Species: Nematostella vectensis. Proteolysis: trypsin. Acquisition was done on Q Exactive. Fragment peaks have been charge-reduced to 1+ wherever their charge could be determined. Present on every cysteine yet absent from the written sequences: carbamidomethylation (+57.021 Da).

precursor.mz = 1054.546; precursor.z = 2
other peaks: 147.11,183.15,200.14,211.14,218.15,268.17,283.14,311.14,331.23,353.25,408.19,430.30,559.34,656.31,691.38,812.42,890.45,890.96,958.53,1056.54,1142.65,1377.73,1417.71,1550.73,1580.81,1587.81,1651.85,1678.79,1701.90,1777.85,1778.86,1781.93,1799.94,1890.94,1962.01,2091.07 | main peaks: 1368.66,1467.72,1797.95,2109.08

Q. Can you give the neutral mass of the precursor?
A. M = (m/z − 1.00728) × 2 = 2107.077 Da.

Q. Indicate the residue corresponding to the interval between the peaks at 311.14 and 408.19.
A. Difference 97.05, in line with proline (P) (residue mass 97.05).

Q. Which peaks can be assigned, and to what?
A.
mz,ion
147.11,y1
183.15,int PL-CO
200.14,y2-H2O
211.14,int PL
218.15,y2
268.17,int PLG
283.14,a2
311.14,b2
331.23,y3
408.19,b3
430.30,y4
559.34,y5
656.31,int PLGLCD
691.38,b6
890.96,y16-NH3^2
958.53,y8
1142.65,y10
1417.71,y12
1587.81,y14
1678.79,b14
1777.85,b15
1778.86,b15 isotope
1797.95,y16
1890.94,b16

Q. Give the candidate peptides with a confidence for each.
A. FYPLGLCDAIRNEEVLAK
ID confidence: 99%

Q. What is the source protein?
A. Uncharacterized protein (NEMVEDRAFT_v1g208016, A7S7J3), residues 185 to 202; the same sequence is also encoded elsewhere (other genes: 5).